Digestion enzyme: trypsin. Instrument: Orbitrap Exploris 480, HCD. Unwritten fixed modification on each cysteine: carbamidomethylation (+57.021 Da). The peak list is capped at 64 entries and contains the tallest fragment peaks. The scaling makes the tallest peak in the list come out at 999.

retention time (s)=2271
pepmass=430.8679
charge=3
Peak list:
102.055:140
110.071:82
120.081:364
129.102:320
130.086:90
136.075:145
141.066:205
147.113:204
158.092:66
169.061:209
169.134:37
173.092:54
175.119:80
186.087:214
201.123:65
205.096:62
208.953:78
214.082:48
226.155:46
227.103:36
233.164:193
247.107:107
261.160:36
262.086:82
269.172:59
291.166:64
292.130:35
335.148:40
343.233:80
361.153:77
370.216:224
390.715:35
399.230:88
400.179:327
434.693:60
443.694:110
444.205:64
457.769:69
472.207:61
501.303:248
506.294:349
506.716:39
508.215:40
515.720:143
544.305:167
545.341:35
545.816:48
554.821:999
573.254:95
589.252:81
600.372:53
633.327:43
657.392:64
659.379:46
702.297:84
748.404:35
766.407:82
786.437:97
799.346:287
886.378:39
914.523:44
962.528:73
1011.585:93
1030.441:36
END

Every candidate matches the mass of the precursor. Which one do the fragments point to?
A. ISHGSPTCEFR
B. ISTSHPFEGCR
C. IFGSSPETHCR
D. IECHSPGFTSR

Answer: C, IFGSSPETHCR. b and y ions matched: 3 for A, 4 for B, 13 for C and 2 for D.

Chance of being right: 99%
Fragment assignments:
102.055: imm E
110.071: imm H
120.081: imm F
158.092: y(1)-NH3
175.119: y(1)
233.164: a(2)
261.160: b(2)
292.130: int(FGS)
335.148: y(2)
400.179: y(6)++
434.693: y(7)-H2O++
443.694: y(7)++
472.207: y(3)
506.716: y(9)-H2O++
515.720: y(9)++
573.254: y(4)
589.252: y(10)++
702.297: y(5)
799.346: y(6)
886.378: y(7)
1030.441: y(9)
Probable co-eluting peptide: M[Oxidation]NVPISGK (2+, m/z 431.23): y(1) 147.113, b(2) 262.086, y(3) 291.166, b(3) 361.153, y(5) 501.303, y(6) 600.372